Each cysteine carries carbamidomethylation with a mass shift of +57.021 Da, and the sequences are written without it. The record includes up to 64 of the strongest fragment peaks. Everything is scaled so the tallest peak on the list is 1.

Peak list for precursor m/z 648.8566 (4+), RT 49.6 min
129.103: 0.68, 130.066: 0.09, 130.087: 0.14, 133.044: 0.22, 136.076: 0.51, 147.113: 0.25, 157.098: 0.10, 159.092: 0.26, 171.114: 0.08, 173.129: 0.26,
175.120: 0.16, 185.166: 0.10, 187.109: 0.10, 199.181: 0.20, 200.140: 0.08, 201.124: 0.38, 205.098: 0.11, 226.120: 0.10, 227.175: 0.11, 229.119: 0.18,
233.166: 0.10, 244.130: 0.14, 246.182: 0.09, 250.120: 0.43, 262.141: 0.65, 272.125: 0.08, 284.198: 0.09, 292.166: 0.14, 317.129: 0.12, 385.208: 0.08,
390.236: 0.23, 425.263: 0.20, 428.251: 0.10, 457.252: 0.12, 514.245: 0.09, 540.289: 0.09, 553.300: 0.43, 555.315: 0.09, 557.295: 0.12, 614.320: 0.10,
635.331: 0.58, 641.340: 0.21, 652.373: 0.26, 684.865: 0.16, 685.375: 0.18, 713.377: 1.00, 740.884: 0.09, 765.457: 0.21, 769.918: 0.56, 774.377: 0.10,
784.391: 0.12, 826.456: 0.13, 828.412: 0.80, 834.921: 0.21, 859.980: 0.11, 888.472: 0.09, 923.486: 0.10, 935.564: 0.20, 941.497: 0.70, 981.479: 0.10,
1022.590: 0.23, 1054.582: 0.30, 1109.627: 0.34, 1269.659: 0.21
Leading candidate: AKDLEGVDIILGVCSSGLLVYKDK (confidence 0.99)
PTMs: only the fixed ones | Molecular formula: C115H194N28O37S | Monoisotopic mass: 2591.3880 Da | Error: +3.6 ppm | Bonds covered: 18 of 23 | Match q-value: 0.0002 | Source protein: Protein 4.1 (EPB41, P11171) | Residues the ladder does not order: A1-K2, D3-L4, V7-D8, L11-G12, G17-L18
Peaks accounted for:
129.103: 0.68 <y1-H2O>, 130.066: 0.09 <?>, 130.087: 0.14 <y1-NH3>, 133.044: 0.22 <Imm-C(cam)>, 136.076: 0.51 <Imm-Y>, 147.113: 0.25 <y1>, 157.098: 0.10 <int(GV)>, 159.092: 0.26 <?>, 171.114: 0.08 <int(LG)>, 173.129: 0.26 <?>,
175.120: 0.16 <?>, 185.166: 0.10 <?>, 187.109: 0.10 <y3-NH3 2+>, 199.181: 0.20 <int(II-CO)>, 200.140: 0.08 <b2>, 201.124: 0.38 <int(DL-CO)>, 205.098: 0.11 <?>, 226.120: 0.10 <?>, 227.175: 0.11 <int(II)>, 229.119: 0.18 <int(DL)>,
233.166: 0.10 <?>, 244.130: 0.14 <y2-H2O>, 246.182: 0.09 <?>, 250.120: 0.43 <?>, 262.141: 0.65 <y2>, 272.125: 0.08 <int(GVD)>, 284.198: 0.09 <int(ILG)>, 292.166: 0.14 <int(YK)>, 317.129: 0.12 <int(GVC)>, 385.208: 0.08 <int(GVDI)>,
390.236: 0.23 <y3>, 425.263: 0.20 <?>, 428.251: 0.10 <b4>, 457.252: 0.12 <?>, 514.245: 0.09 <?>, 540.289: 0.09 <?>, 553.300: 0.43 <y4>, 555.315: 0.09 <y10 2+>, 557.295: 0.12 <b5>, 614.320: 0.10 <b6>,
635.331: 0.58 <y11 2+>, 641.340: 0.21 <?>, 652.373: 0.26 <y5>, 684.865: 0.16 <y12 2+>, 685.375: 0.18 <?>, 713.377: 1.00 <?>, 740.884: 0.09 <?>, 765.457: 0.21 <y6>, 769.918: 0.56 <y14 2+>, 774.377: 0.10 <?>,
784.391: 0.12 <?>, 826.456: 0.13 <y15 2+>, 828.412: 0.80 <b8>, 834.921: 0.21 <?>, 859.980: 0.11 <?>, 888.472: 0.09 <?>, 923.486: 0.10 <b9-H2O>, 935.564: 0.20 <y8>, 941.497: 0.70 <b9>, 981.479: 0.10 <?>,
1022.590: 0.23 <y9>, 1054.582: 0.30 <b10>, 1109.627: 0.34 <y10>, 1269.659: 0.21 <y11>

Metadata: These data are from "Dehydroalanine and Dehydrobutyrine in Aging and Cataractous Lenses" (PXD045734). Sample origin: Homo sapiens. The study quantifies dehydroalanine and dehydrobutyrine modifications on human lens proteins as a function of donor age and age-related nuclear cataract. Lenses from donors of different age groups, with or without cataract, were dissected into regions and fractionated by solubility before label-free proteomics. Recorded for this sample: material: lens fiber cells; extract: urea-insoluble fraction; lens region: outer nucleus. Protease: trypsin. Instrument: Q Exactive; fragmentation: HCD.